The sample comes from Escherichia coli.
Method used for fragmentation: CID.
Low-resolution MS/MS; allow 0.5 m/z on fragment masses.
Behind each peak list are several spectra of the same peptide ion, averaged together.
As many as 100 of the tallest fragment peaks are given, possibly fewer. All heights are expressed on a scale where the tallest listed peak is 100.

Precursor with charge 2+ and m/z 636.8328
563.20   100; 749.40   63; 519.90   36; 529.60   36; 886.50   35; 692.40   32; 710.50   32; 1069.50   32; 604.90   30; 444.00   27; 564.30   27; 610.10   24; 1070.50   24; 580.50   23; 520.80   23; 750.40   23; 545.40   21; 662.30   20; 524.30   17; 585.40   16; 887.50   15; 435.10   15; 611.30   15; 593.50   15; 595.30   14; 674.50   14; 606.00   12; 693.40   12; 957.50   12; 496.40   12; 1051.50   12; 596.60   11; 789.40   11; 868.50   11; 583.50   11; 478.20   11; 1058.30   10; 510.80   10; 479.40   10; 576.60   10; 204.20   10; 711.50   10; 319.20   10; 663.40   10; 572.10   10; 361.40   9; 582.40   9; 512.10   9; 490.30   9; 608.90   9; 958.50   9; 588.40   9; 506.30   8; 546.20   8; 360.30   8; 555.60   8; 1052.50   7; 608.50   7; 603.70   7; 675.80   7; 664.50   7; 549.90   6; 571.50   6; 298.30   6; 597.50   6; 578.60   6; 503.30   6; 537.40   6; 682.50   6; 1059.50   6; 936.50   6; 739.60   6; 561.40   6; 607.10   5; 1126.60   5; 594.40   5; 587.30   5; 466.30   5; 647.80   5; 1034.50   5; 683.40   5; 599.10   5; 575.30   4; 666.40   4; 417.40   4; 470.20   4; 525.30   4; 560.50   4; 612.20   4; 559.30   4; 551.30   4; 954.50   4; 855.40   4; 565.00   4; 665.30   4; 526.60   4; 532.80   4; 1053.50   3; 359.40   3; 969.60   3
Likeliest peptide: LTTAHSVPFDGK (99%)
Modifications: none
Formula: C57H89N15O18
Theoretical neutral mass: 1271.6510 Da
Matched intensity: 52%
Bonds covered: 11 of 11
Protein: Enterobactin synthase component F (entF, P11454)
Order taken from the database: none
Assigned peaks:
* 563.20 = y5
* 749.40 = y7
* 529.60 = y10 2+
* 886.50 = y8
* 692.40 = b7-H2O
* 710.50 = b7
* 1069.50 = b10
* 444.00 = y8 2+
* 564.30 = y5 13C
* 1070.50 = b10 13C
* 580.50 = y11 2+
* 750.40 = y7 13C
* 662.30 = y6
* 524.30 = b5
* 887.50 = y8 13C
* 693.40 = b7-H2O 13C
* 957.50 = y9
* 1051.50 = b10-H2O
* 789.40 = b8-H2O
* 204.20 = y2
* 711.50 = b7 13C
* 319.20 = y3
* 663.40 = y6 13C
* 958.50 = y9 13C
* 506.30 = b5-H2O
* 1052.50 = b10-H2O 13C
* 298.30 = b3-H2O
* 936.50 = b9-H2O
* 1126.60 = b11
* 466.30 = y4
* 525.30 = b5 13C
* 954.50 = b9